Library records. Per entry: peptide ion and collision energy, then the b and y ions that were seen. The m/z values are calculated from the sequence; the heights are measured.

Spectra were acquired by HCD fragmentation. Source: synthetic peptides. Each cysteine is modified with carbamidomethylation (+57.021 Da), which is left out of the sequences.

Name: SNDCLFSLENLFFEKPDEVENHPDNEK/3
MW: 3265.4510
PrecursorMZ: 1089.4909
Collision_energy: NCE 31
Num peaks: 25
147.113 10 y1
202.082 34 b2
317.109 51 b3
390.198 17 y3
477.140 26 b4
505.225 4 y4
590.224 21 b5
602.278 100 y5
711.810 14 y12^2
737.292 12 b6
739.337 14 y6
775.858 11 y13^2
853.380 10 y7
913.913 13 y15^2
971.456 3 b16^2
982.422 12 y8
987.447 12 y16^2
1101.011 16 y18^2
1165.532 17 y19^2
1210.533 12 y10
1222.074 17 y20^2
1265.590 37 y21^2
1339.125 27 y22^2
1422.613 44 y12
1550.708 8 y13

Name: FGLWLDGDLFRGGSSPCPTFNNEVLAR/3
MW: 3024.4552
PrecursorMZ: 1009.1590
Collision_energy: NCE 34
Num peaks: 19
175.119 82 y1
205.097 49 b2
294.179 13 y5^2
318.181 57 b3
359.240 14 y3
458.309 20 y4
504.261 36 b4
617.345 18 b5
701.394 14 y6
815.437 30 y7
931.452 15 y17^2
962.505 28 y8
1061.529 32 y19^2
1063.553 35 y9
1147.553 55 y21^2
1160.606 100 y10
1205.066 36 y22^2
1261.608 61 y23^2
1417.689 30 y12

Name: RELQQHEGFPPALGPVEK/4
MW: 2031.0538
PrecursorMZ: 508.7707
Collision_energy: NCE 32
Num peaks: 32
147.113 10 y1
236.642 3 y4^2
265.153 2 y5^2
276.155 4 y2
321.695 2 y6^2
375.224 3 y3
396.709 2 b6^2
399.235 1 b3
405.740 1 y8^2
408.204 1 b10^3
454.266 3 y9^2
461.230 7 b7^2
472.277 9 y4
489.741 25 b8^2
502.596 2 y14^3
527.294 2 b4
529.298 25 y5
556.311 1 y11^2
563.275 100 b9^2
611.802 11 b10^2
642.382 20 y6
655.352 4 b5
660.328 4 b11^2
689.362 2 y13^2
695.847 16 b12^2
713.419 12 y7
752.389 1 b13^2
780.900 1 b14^2
792.411 2 b6
810.472 9 y8
978.475 1 b8
1125.544 7 b9

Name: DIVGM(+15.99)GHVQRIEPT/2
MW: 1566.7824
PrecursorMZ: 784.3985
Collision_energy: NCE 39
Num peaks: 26
120.066 10 y1
217.118 100 y2
229.118 98 b2
328.187 9 b3
346.161 2 y3
385.208 13 b4
413.200 1 b8^2
459.245 1 y4
490.270 8 y8^2
518.780 3 y9^2
532.244 1 b5
555.280 7 b10^2
592.298 1 y10^2
611.822 1 b11^2
615.346 14 y5
620.809 2 y11^2
670.343 1 y12^2
676.343 4 b12^2
743.405 28 y6
842.473 33 y7
953.451 1 b9
979.532 13 y8
1036.553 26 y9
1109.552 1 b10
1240.610 5 y11
1339.679 1 y12